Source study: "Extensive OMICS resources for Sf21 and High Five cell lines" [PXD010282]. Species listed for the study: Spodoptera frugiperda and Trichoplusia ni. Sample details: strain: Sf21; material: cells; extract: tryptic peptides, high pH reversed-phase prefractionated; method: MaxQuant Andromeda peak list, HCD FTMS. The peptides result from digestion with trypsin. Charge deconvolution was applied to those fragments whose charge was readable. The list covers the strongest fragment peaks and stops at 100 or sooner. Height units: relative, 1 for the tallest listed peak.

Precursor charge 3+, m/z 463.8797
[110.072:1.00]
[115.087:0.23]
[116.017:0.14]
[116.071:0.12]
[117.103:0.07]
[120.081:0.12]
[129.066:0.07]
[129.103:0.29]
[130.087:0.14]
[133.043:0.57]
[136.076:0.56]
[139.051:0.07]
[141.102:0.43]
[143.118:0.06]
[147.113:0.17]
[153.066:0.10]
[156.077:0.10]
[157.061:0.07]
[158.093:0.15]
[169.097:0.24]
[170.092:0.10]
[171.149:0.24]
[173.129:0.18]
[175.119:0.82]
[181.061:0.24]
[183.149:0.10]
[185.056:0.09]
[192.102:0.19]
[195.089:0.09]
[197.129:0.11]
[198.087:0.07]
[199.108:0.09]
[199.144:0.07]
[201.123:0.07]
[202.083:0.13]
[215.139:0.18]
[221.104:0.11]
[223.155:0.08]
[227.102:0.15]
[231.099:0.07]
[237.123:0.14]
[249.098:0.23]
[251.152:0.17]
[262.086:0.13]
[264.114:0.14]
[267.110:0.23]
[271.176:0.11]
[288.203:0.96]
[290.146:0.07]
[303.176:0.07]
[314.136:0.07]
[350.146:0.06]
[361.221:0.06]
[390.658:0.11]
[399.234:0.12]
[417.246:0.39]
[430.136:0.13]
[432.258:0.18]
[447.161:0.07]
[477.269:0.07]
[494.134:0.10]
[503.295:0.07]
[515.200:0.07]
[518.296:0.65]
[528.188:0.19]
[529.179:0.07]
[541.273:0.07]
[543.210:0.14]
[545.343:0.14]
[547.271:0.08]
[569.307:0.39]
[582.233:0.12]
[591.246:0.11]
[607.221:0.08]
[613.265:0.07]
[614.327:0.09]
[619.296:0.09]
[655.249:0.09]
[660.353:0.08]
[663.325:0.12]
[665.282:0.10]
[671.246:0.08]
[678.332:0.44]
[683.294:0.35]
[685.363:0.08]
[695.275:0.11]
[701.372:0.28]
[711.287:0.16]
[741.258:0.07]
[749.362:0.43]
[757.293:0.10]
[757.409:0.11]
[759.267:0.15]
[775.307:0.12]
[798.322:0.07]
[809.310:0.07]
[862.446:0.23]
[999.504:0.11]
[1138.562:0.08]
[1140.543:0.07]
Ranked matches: {"NM[Oxidation]EHLAC[Carbamidomethyl]TEIR": 0.99}
PTMs: oxidation on M2 and carbamidomethylation on C7; Molecular formula: C55H92N18O20S2; Error: -0.3 ppm; Intensity explained: 35%; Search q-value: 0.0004
Annotated peaks: 110.07 imm(H) | 133.04 imm(C(cam)) | 158.09 y1-NH3+ | 175.12 y1+ | 198.09 b2-CH4SO+ | 262.09 b2+ | 271.18 y2-NH3+ | 288.20 y2+ | 399.23 y3-H2O+ | 417.25 y3+ | 518.30 y4+ | 528.19 b4+ | 543.21 b9-NH3++ | 749.36 y6+ | 862.45 y7+ | 999.50 y8+